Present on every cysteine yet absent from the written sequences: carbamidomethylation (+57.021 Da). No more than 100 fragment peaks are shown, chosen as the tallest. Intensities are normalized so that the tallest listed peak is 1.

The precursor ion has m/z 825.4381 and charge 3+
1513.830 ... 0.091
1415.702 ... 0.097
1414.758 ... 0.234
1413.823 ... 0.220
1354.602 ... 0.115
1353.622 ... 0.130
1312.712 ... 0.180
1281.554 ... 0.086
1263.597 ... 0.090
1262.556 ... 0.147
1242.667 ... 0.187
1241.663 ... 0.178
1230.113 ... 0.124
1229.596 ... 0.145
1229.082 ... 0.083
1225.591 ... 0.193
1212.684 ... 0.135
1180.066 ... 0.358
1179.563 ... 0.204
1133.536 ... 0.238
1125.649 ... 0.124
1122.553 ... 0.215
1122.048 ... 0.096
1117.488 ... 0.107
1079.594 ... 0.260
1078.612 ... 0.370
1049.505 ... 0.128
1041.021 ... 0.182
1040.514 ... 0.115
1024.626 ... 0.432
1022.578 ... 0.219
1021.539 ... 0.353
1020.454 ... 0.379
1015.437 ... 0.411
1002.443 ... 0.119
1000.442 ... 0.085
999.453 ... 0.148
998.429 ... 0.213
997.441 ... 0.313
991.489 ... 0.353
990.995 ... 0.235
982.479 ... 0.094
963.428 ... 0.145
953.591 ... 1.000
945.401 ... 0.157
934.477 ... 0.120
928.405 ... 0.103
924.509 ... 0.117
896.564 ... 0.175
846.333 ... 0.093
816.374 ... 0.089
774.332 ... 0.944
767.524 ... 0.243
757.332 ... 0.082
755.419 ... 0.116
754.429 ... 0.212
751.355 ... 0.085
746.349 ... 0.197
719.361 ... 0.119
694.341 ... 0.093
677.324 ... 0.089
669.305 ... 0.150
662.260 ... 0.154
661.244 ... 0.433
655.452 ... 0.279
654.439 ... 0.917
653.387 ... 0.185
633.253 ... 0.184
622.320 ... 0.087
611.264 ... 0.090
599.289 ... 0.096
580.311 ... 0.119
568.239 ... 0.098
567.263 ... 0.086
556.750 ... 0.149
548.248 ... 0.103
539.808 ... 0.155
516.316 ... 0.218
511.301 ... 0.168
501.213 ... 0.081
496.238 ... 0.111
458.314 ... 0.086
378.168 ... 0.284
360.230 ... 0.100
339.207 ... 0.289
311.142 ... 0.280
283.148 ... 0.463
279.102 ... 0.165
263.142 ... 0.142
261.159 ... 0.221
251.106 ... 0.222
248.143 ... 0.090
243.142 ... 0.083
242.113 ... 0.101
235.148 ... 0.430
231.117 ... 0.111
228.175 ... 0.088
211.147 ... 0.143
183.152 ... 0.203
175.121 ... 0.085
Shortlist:
1. FSHELSDFGLESTAGEIPVVAIR, probability 99%
PTMs: none | Calculated monoisotopic mass: 2473.2489 Da | Precursor mass error: +17.6 ppm | Intensity explained: 25% | Bonds covered: 14 of 22 | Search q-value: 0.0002 | Protein match: Protein disulfide-isomerase A3 (PDIA3, P30101) | Observed mass: 2473.292 Da
Marked peaks: 175.121 -> y1, 458.314 -> y4, 654.439 -> y6, 767.524 -> y7, 896.564 -> y8, 953.591 -> y9, 1024.626 -> y10, 1125.649 -> y11, 1212.684 -> y12, 501.213 -> b4, 251.106 -> b4^2, 816.374 -> b7, 963.428 -> b8, 1020.454 -> b9, 1133.536 -> b10, 567.263 -> b10^2, 1262.556 -> b11, 945.401 -> b8-H2O, 1002.443 -> b9-H2O, 1049.505 -> b20-H2O^2

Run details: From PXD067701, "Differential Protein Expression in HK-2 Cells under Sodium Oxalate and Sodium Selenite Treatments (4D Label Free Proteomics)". The analysed material came from Homo sapiens. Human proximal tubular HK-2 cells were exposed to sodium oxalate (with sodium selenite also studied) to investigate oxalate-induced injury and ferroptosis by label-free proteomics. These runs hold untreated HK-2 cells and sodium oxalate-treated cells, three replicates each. Protease for the digest: trypsin. Recorded with HCD fragmentation (instrument: Q Exactive).